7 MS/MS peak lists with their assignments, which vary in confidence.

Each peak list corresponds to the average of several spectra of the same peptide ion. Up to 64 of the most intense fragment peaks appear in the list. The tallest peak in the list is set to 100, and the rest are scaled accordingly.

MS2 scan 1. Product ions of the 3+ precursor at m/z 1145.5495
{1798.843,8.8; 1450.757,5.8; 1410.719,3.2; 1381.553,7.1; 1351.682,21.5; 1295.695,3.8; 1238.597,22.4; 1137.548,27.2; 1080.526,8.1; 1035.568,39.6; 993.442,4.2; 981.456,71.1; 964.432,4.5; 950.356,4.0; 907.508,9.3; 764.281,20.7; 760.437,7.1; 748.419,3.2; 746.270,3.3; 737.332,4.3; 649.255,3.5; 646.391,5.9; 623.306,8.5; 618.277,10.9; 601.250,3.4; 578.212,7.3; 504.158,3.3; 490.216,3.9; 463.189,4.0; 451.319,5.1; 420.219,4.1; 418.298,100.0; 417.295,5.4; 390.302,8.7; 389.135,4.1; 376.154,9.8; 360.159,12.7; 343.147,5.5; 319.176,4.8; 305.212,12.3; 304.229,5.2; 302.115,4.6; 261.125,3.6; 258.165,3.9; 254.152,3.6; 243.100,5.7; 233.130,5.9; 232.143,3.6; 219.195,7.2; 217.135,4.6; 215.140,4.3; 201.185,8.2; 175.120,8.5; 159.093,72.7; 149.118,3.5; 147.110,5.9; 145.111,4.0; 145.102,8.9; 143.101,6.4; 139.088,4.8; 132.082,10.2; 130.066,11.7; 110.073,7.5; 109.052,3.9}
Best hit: (itraq8)-LPMNFQPYDSDADWVITGVPFDMATSGR - 99%
Modifications: an iTRAQ 8-plex tag on the N-terminus | Order taken from the database: P2-M3, P7-Y8, S10-D13, P20-F21, D22-T25
Interpreted peaks:
{1798.843,8.8 "b13"; 1450.757,5.8 "y14"; 1410.719,3.2 "b9"; 1381.553,7.1 "?"; 1351.682,21.5 "y13"; 1295.695,3.8 "b8"; 1238.597,22.4 "y12"; 1137.548,27.2 "y11"; 1080.526,8.1 "y10"; 1035.568,39.6 "b6"; 993.442,4.2 "?"; 981.456,71.1 "y9"; 964.432,4.5 "y9-NH3"; 950.356,4.0 "?"; 907.508,9.3 "b5"; 764.281,20.7 "?"; 760.437,7.1 "b4"; 748.419,3.2 "?"; 746.270,3.3 "?"; 737.332,4.3 "y7"; 649.255,3.5 "int(PYDSDA)"; 646.391,5.9 "b3"; 623.306,8.5 "?"; 618.277,10.9 "int(PMNFQ)"; 601.250,3.4 "?"; 578.212,7.3 "int(PYDSD)"; 504.158,3.3 "?"; 490.216,3.9 "int(PMNF)"; 463.189,4.0 "int(PYDS)"; 451.319,5.1 "?"; 420.219,4.1 "?"; 418.298,100.0 "b1"; 417.295,5.4 "?"; 390.302,8.7 "a1"; 389.135,4.1 "int(DSDA)"; 376.154,9.8 "int(PYD)"; 360.159,12.7 "int(PFD)"; 343.147,5.5 "int(PMN)"; 319.176,4.8 "y3"; 305.212,12.3 "tag ion"; 304.229,5.2 "?"; 302.115,4.6 "int(DW)"; 261.125,3.6 "int(PY)"; 258.165,3.9 "?"; 254.152,3.6 "int(GVP)"; 243.100,5.7 "?"; 233.130,5.9 "int(PY-CO)"; 232.143,3.6 "y2"; 219.195,7.2 "?"; 217.135,4.6 "?"; 215.140,4.3 "int(IT)"; 201.185,8.2 "?"; 175.120,8.5 "y1"; 159.093,72.7 "imm(W)"; 149.118,3.5 "?"; 147.110,5.9 "?"; 145.111,4.0 "?"; 145.102,8.9 "?"; 143.101,6.4 "?"; 139.088,4.8 "?"; 132.082,10.2 "?"; 130.066,11.7 "?"; 110.073,7.5 "?"; 109.052,3.9 "?"}

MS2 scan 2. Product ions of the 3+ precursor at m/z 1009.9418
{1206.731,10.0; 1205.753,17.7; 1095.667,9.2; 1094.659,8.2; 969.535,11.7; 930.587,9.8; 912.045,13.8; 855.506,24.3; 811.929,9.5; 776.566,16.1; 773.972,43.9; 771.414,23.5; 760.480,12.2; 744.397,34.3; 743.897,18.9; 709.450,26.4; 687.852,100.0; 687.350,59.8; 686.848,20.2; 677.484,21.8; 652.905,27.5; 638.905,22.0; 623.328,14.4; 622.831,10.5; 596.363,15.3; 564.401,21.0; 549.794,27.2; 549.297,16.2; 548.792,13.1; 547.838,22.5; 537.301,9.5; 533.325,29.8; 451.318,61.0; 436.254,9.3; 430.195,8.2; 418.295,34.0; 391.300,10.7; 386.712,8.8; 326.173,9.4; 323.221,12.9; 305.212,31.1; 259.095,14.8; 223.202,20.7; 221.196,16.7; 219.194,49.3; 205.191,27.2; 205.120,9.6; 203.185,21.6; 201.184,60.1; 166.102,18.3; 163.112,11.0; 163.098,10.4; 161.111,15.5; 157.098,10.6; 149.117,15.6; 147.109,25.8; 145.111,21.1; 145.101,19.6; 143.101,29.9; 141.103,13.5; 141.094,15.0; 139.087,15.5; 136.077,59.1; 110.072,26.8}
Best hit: (itraq8)-LN(deam)K(itraq8)EPIIEYLN(deam)SNIVLLK(itraq8) - 80% / (itraq8)-LN(deam)K(itraq8)EPIIEYLNSN(deam)IVLLK(itraq8) - 20%
Interpreted peaks (top candidate):
{1206.731,10.0 "?"; 1205.753,17.7 "y8"; 1095.667,9.2 "b4 M+1"; 1094.659,8.2 "b4"; 969.535,11.7 "?"; 930.587,9.8 "?"; 912.045,13.8 "b10²⁺"; 855.506,24.3 "b9²⁺"; 811.929,9.5 "?"; 776.566,16.1 "y4"; 773.972,43.9 "b8²⁺"; 771.414,23.5 "?"; 760.480,12.2 "?"; 744.397,34.3 "?"; 743.897,18.9 "?"; 709.450,26.4 "b7²⁺"; 687.852,100.0 "?"; 687.350,59.8 "?"; 686.848,20.2 "?"; 677.484,21.8 "y3"; 652.905,27.5 "b6²⁺"; 638.905,22.0 "?"; 623.328,14.4 "?"; 622.831,10.5 "?"; 596.363,15.3 "b5²⁺"; 564.401,21.0 "y2"; 549.794,27.2 "?"; 549.297,16.2 "?"; 548.792,13.1 "?"; 547.838,22.5 "b4²⁺"; 537.301,9.5 "?"; 533.325,29.8 "b2"; 451.318,61.0 "y1"; 436.254,9.3 "?"; 430.195,8.2 "int(LN(deam)SN)"; 418.295,34.0 "b1"; 391.300,10.7 "?"; 386.712,8.8 "?"; 326.173,9.4 "?"; 323.221,12.9 "?"; 305.212,31.1 "tag ion"; 259.095,14.8 "?"; 223.202,20.7 "?"; 221.196,16.7 "?"; 219.194,49.3 "?"; 205.191,27.2 "?"; 205.120,9.6 "?"; 203.185,21.6 "?"; 201.184,60.1 "?"; 166.102,18.3 "?"; 163.112,11.0 "?"; 163.098,10.4 "?"; 161.111,15.5 "?"; 157.098,10.6 "?"; 149.117,15.6 "?"; 147.109,25.8 "?"; 145.111,21.1 "?"; 145.101,19.6 "?"; 143.101,29.9 "?"; 141.103,13.5 "?"; 141.094,15.0 "?"; 139.087,15.5 "?"; 136.077,59.1 "imm(Y)"; 110.072,26.8 "?"}

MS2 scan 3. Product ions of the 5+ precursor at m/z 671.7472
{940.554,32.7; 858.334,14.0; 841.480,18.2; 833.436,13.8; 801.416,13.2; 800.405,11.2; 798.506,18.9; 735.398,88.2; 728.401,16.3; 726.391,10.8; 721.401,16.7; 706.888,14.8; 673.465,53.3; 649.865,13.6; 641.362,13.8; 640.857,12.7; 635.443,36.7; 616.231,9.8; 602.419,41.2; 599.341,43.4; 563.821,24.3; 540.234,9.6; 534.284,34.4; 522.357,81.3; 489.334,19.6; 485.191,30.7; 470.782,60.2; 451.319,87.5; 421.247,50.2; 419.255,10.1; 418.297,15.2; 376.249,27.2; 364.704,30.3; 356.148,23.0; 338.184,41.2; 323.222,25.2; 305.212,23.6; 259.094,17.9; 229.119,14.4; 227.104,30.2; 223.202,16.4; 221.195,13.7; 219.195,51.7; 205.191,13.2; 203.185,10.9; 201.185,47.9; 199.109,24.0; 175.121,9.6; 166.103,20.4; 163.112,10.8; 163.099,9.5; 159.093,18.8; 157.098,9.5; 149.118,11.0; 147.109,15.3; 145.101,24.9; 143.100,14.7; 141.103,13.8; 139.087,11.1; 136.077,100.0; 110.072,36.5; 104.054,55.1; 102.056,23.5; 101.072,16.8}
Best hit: (itraq8)-NATHLVWATGGGMVPEEEMNQYLAK(itraq8) - 99%
Modifications: an iTRAQ 8-plex tag on the N-terminus and an iTRAQ 8-plex tag on K25 | Order taken from the database: A2-H4, M13-Q21
Interpreted peaks:
{940.554,32.7 "b6"; 858.334,14.0 "?"; 841.480,18.2 "b5"; 833.436,13.8 "?"; 801.416,13.2 "?"; 800.405,11.2 "?"; 798.506,18.9 "y4"; 735.398,88.2 "b12²⁺"; 728.401,16.3 "b4"; 726.391,10.8 "b12-H2O²⁺"; 721.401,16.7 "?"; 706.888,14.8 "b11²⁺"; 673.465,53.3 "?"; 649.865,13.6 "b9²⁺"; 641.362,13.8 "b9-H2O²⁺ M+1"; 640.857,12.7 "b9-H2O²⁺"; 635.443,36.7 "y3"; 616.231,9.8 "int(PEEEM)"; 602.419,41.2 "?"; 599.341,43.4 "b8²⁺"; 563.821,24.3 "b7²⁺"; 540.234,9.6 "?"; 534.284,34.4 "?"; 522.357,81.3 "y2"; 489.334,19.6 "?"; 485.191,30.7 "int(PEEE)"; 470.782,60.2 "b6²⁺"; 451.319,87.5 "y1"; 421.247,50.2 "b5²⁺"; 419.255,10.1 "b1"; 418.297,15.2 "?"; 376.249,27.2 "?"; 364.704,30.3 "b4²⁺"; 356.148,23.0 "int(PEE)"; 338.184,41.2 "?"; 323.222,25.2 "?"; 305.212,23.6 "tag ion"; 259.094,17.9 "int(EE)"; 229.119,14.4 "?"; 227.104,30.2 "int(PE)"; 223.202,16.4 "?"; 221.195,13.7 "?"; 219.195,51.7 "?"; 205.191,13.2 "?"; 203.185,10.9 "?"; 201.185,47.9 "?"; 199.109,24.0 "int(PE-CO)"; 175.121,9.6 "?"; 166.103,20.4 "?"; 163.112,10.8 "?"; 163.099,9.5 "?"; 159.093,18.8 "imm(W)"; 157.098,9.5 "?"; 149.118,11.0 "?"; 147.109,15.3 "?"; 145.101,24.9 "?"; 143.100,14.7 "?"; 141.103,13.8 "?"; 139.087,11.1 "?"; 136.077,100.0 "imm(Y)"; 110.072,36.5 "imm(H)"; 104.054,55.1 "imm(M)"; 102.056,23.5 "imm(E)"; 101.072,16.8 "imm(Q)"}

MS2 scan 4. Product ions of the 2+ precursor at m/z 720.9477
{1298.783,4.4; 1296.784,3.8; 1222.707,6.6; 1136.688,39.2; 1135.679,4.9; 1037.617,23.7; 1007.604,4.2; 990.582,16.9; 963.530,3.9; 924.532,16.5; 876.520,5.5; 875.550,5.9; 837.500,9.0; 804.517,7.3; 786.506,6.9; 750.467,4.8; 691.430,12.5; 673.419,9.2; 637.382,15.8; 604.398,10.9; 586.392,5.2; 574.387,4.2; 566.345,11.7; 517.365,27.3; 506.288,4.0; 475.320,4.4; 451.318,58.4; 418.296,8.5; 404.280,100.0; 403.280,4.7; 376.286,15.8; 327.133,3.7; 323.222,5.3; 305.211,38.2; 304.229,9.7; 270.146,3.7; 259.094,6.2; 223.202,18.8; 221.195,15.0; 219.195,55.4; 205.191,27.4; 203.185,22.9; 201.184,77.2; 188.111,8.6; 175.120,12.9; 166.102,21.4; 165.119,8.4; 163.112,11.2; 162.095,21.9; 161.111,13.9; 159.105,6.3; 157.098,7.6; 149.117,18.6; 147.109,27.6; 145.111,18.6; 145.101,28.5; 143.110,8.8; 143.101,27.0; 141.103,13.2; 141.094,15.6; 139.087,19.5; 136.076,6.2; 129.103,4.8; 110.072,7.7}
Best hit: (itraq8)-VLSSIADK(itraq8) - 99%
Modifications: an iTRAQ 8-plex tag on the N-terminus and an iTRAQ 8-plex tag on K8 | Order taken from the database: none
Interpreted peaks:
{1298.783,4.4 "?"; 1296.784,3.8 "?"; 1222.707,6.6 "?"; 1136.688,39.2 "?"; 1135.679,4.9 "?"; 1037.617,23.7 "y7"; 1007.604,4.2 "?"; 990.582,16.9 "b7"; 963.530,3.9 "?"; 924.532,16.5 "y6"; 876.520,5.5 "?"; 875.550,5.9 "b6"; 837.500,9.0 "y5"; 804.517,7.3 "b5"; 786.506,6.9 "b5-H2O"; 750.467,4.8 "y4"; 691.430,12.5 "b4"; 673.419,9.2 "b4-H2O"; 637.382,15.8 "y3"; 604.398,10.9 "b3"; 586.392,5.2 "b3-H2O"; 574.387,4.2 "?"; 566.345,11.7 "y2"; 517.365,27.3 "b2"; 506.288,4.0 "?"; 475.320,4.4 "?"; 451.318,58.4 "y1"; 418.296,8.5 "?"; 404.280,100.0 "b1"; 403.280,4.7 "?"; 376.286,15.8 "a1"; 327.133,3.7 "?"; 323.222,5.3 "?"; 305.211,38.2 "tag ion"; 304.229,9.7 "?"; 270.146,3.7 "?"; 259.094,6.2 "?"; 223.202,18.8 "?"; 221.195,15.0 "?"; 219.195,55.4 "?"; 205.191,27.4 "?"; 203.185,22.9 "?"; 201.184,77.2 "?"; 188.111,8.6 "?"; 175.120,12.9 "?"; 166.102,21.4 "?"; 165.119,8.4 "?"; 163.112,11.2 "?"; 162.095,21.9 "?"; 161.111,13.9 "?"; 159.105,6.3 "?"; 157.098,7.6 "?"; 149.117,18.6 "?"; 147.109,27.6 "?"; 145.111,18.6 "?"; 145.101,28.5 "?"; 143.110,8.8 "?"; 143.101,27.0 "?"; 141.103,13.2 "?"; 141.094,15.6 "?"; 139.087,19.5 "?"; 136.076,6.2 "?"; 129.103,4.8 "?"; 110.072,7.7 "?"}

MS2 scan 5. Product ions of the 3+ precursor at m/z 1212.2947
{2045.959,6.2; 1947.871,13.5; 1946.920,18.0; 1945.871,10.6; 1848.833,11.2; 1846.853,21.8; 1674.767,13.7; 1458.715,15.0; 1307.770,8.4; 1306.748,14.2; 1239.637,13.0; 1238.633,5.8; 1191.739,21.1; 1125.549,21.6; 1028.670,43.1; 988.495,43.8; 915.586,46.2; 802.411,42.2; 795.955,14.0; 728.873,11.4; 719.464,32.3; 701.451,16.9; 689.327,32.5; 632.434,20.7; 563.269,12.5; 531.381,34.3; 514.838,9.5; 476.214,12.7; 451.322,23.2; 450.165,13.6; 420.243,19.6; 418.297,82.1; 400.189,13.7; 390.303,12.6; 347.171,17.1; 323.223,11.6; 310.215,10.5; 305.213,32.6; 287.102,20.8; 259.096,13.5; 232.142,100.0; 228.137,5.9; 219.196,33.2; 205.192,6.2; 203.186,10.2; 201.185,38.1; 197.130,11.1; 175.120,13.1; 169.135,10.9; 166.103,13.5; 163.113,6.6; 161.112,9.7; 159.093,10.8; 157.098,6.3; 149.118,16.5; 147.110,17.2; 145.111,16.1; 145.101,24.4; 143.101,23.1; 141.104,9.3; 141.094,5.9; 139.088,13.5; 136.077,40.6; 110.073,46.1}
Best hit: (itraq8)-LLTSPVLYN(deam)GNLVVGDSEGYLHWINVEDGR - 95%
Modifications: an iTRAQ 8-plex tag on the N-terminus and deamidation on N9 | Order taken from the database: P5-V6, G10-V14, G15-D16, S17-E18, G19-Y20, N25-V26
Interpreted peaks:
{2045.959,6.2 "?"; 1947.871,13.5 "?"; 1946.920,18.0 "?"; 1945.871,10.6 "?"; 1848.833,11.2 "?"; 1846.853,21.8 "y16"; 1674.767,13.7 "y14"; 1458.715,15.0 "y12"; 1307.770,8.4 "b9 M+1"; 1306.748,14.2 "b9"; 1239.637,13.0 "?"; 1238.633,5.8 "y10"; 1191.739,21.1 "b8"; 1125.549,21.6 "y9"; 1028.670,43.1 "b7"; 988.495,43.8 "y8"; 915.586,46.2 "b6"; 802.411,42.2 "y7"; 795.955,14.0 "?"; 728.873,11.4 "?"; 719.464,32.3 "b4"; 701.451,16.9 "b4-H2O"; 689.327,32.5 "y6"; 632.434,20.7 "b3"; 563.269,12.5 "y9²⁺"; 531.381,34.3 "b2"; 514.838,9.5 "?"; 476.214,12.7 "y4"; 451.322,23.2 "?"; 450.165,13.6 "int(YN(deam)GN)"; 420.243,19.6 "?"; 418.297,82.1 "b1"; 400.189,13.7 "int(N(deam)GNL)"; 390.303,12.6 "a1"; 347.171,17.1 "y3"; 323.223,11.6 "?"; 310.215,10.5 "int(PVL)"; 305.213,32.6 "tag ion"; 287.102,20.8 "int(N(deam)GN)"; 259.096,13.5 "?"; 232.142,100.0 "y2"; 228.137,5.9 "int(NL)"; 219.196,33.2 "?"; 205.192,6.2 "?"; 203.186,10.2 "?"; 201.185,38.1 "?"; 197.130,11.1 "int(PV)"; 175.120,13.1 "y1"; 169.135,10.9 "int(PV-CO)"; 166.103,13.5 "?"; 163.113,6.6 "?"; 161.112,9.7 "?"; 159.093,10.8 "imm(W)"; 157.098,6.3 "int(VG)"; 149.118,16.5 "?"; 147.110,17.2 "?"; 145.111,16.1 "?"; 145.101,24.4 "?"; 143.101,23.1 "?"; 141.104,9.3 "?"; 141.094,5.9 "?"; 139.088,13.5 "?"; 136.077,40.6 "imm(Y)"; 110.073,46.1 "imm(H)"}

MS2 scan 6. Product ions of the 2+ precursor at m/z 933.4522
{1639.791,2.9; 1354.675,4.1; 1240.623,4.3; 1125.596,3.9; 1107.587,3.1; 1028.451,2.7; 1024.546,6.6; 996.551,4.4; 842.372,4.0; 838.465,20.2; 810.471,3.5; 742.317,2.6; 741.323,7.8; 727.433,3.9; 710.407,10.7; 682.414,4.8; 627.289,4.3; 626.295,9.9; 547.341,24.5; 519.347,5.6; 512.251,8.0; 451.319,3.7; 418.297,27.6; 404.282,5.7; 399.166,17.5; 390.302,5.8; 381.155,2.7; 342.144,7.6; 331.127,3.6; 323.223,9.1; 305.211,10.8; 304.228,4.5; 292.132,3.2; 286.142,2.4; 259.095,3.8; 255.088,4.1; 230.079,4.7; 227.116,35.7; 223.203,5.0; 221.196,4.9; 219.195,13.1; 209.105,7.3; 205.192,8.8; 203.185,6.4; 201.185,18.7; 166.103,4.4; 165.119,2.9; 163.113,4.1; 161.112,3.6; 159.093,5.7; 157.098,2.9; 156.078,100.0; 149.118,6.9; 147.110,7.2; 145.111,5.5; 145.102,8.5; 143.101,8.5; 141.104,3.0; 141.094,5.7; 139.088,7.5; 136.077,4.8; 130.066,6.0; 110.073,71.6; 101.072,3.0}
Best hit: (itraq8)-LEYQWTN(deam)NIGDAH - 95%
Modifications: an iTRAQ 8-plex tag on the N-terminus and deamidation on N7 | Order taken from the database: none
Interpreted peaks:
{1639.791,2.9 "b11"; 1354.675,4.1 "b8"; 1240.623,4.3 "b7"; 1125.596,3.9 "b6"; 1107.587,3.1 "b6-H2O"; 1028.451,2.7 "y9"; 1024.546,6.6 "b5"; 996.551,4.4 "a5"; 842.372,4.0 "y8"; 838.465,20.2 "b4"; 810.471,3.5 "a4"; 742.317,2.6 "y7 M+1"; 741.323,7.8 "y7"; 727.433,3.9 "?"; 710.407,10.7 "b3"; 682.414,4.8 "a3"; 627.289,4.3 "y6 M+1"; 626.295,9.9 "y6"; 547.341,24.5 "b2"; 519.347,5.6 "a2"; 512.251,8.0 "y5"; 451.319,3.7 "?"; 418.297,27.6 "b1"; 404.282,5.7 "?"; 399.166,17.5 "y4"; 390.302,5.8 "a1"; 381.155,2.7 "y4-H2O"; 342.144,7.6 "y3"; 331.127,3.6 "int(TN(deam)N)"; 323.223,9.1 "?"; 305.211,10.8 "tag ion"; 304.228,4.5 "?"; 292.132,3.2 "int(YQ)"; 286.142,2.4 "int(IGD)"; 259.095,3.8 "?"; 255.088,4.1 "?"; 230.079,4.7 "int(N(deam)N)"; 227.116,35.7 "y2"; 223.203,5.0 "?"; 221.196,4.9 "?"; 219.195,13.1 "?"; 209.105,7.3 "y2-H2O"; 205.192,8.8 "?"; 203.185,6.4 "?"; 201.185,18.7 "?"; 166.103,4.4 "?"; 165.119,2.9 "?"; 163.113,4.1 "?"; 161.112,3.6 "?"; 159.093,5.7 "imm(W)"; 157.098,2.9 "?"; 156.078,100.0 "y1"; 149.118,6.9 "?"; 147.110,7.2 "?"; 145.111,5.5 "?"; 145.102,8.5 "?"; 143.101,8.5 "?"; 141.104,3.0 "?"; 141.094,5.7 "?"; 139.088,7.5 "?"; 136.077,4.8 "imm(Y)"; 130.066,6.0 "?"; 110.073,71.6 "imm(H)"; 101.072,3.0 "imm(Q)"}

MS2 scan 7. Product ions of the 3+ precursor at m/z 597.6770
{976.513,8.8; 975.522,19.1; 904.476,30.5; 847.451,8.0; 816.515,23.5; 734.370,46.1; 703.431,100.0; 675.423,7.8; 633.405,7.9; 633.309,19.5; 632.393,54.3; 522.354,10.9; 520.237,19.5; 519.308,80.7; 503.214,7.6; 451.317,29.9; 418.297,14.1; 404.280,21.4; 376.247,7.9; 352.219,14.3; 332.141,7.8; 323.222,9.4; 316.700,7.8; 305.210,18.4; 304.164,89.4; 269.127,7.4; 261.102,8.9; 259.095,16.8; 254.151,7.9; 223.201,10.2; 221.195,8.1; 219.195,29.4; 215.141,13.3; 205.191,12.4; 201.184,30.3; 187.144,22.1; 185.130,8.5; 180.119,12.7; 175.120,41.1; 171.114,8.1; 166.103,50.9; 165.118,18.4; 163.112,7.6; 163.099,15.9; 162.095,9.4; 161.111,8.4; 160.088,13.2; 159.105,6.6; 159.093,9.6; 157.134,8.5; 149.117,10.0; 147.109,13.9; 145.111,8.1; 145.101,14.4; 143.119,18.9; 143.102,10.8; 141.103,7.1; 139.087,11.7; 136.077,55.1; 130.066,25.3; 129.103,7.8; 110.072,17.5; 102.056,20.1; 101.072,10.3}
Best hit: (itraq8)-VDLALAGITITDER - 99%
Modifications: an iTRAQ 8-plex tag on the N-terminus | Order taken from the database: T9-I10, T11-D12
Interpreted peaks:
{976.513,8.8 "y9 M+1"; 975.522,19.1 "y9"; 904.476,30.5 "y8"; 847.451,8.0 "y7"; 816.515,23.5 "b5"; 734.370,46.1 "y6"; 703.431,100.0 "b4"; 675.423,7.8 "?"; 633.405,7.9 "b3 M+1"; 633.309,19.5 "?"; 632.393,54.3 "b3"; 522.354,10.9 "?"; 520.237,19.5 "y4"; 519.308,80.7 "b2"; 503.214,7.6 "y4-NH3"; 451.317,29.9 "?"; 418.297,14.1 "?"; 404.280,21.4 "b1"; 376.247,7.9 "?"; 352.219,14.3 "?"; 332.141,7.8 "?"; 323.222,9.4 "?"; 316.700,7.8 "?"; 305.210,18.4 "tag ion"; 304.164,89.4 "y2"; 269.127,7.4 "?"; 261.102,8.9 "?"; 259.095,16.8 "?"; 254.151,7.9 "?"; 223.201,10.2 "?"; 221.195,8.1 "?"; 219.195,29.4 "?"; 215.141,13.3 "int(IT)"; 205.191,12.4 "?"; 201.184,30.3 "?"; 187.144,22.1 "int(IT-CO)"; 185.130,8.5 "int(LA)"; 180.119,12.7 "?"; 175.120,41.1 "y1"; 171.114,8.1 "int(GI)"; 166.103,50.9 "?"; 165.118,18.4 "?"; 163.112,7.6 "?"; 163.099,15.9 "?"; 162.095,9.4 "?"; 161.111,8.4 "?"; 160.088,13.2 "?"; 159.105,6.6 "?"; 159.093,9.6 "?"; 157.134,8.5 "int(LA-CO)"; 149.117,10.0 "?"; 147.109,13.9 "?"; 145.111,8.1 "?"; 145.101,14.4 "?"; 143.119,18.9 "int(GI-CO)"; 143.102,10.8 "?"; 141.103,7.1 "?"; 139.087,11.7 "?"; 136.077,55.1 "?"; 130.066,25.3 "?"; 129.103,7.8 "?"; 110.072,17.5 "?"; 102.056,20.1 "imm(E)"; 101.072,10.3 "?"}

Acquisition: The sample originates from Escherichia coli. Frag. method: HCD.